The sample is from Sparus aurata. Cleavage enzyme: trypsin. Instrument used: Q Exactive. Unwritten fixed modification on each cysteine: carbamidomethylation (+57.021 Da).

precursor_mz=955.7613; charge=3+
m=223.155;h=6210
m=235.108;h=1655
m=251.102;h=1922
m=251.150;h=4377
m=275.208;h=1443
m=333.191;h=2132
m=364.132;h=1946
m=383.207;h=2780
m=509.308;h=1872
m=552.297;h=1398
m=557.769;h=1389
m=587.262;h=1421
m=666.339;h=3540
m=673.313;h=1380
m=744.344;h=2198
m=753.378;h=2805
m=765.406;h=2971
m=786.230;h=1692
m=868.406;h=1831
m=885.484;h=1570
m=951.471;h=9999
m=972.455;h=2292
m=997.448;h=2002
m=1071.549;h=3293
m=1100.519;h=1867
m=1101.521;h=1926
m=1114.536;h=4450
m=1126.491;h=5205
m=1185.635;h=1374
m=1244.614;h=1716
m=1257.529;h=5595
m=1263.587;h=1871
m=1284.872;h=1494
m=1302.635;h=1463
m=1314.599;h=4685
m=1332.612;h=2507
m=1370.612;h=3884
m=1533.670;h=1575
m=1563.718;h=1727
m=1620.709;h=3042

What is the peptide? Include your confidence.
HILGMNVADYMSYLMEEDEDAYKK
Conf.: confident
Other candidates: n/a

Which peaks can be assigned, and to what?
951.471 → b9
223.155 → a2
1257.529 → y10
1126.491 → y9
1314.599 → b12-H2O
1114.536 → b10
251.150 → b2
1370.612 → y11
666.339 → b6
1620.709 → y13
765.406 → b7
753.378 → y6
383.207 → b7(2+)
1332.612 → b12
997.448 → y8
251.102 → internal SY
509.308 → y4
868.406 → y7
235.108 → internal AY
1533.670 → y12
275.208 → y2
552.297 → b5
557.769 → b10(2+)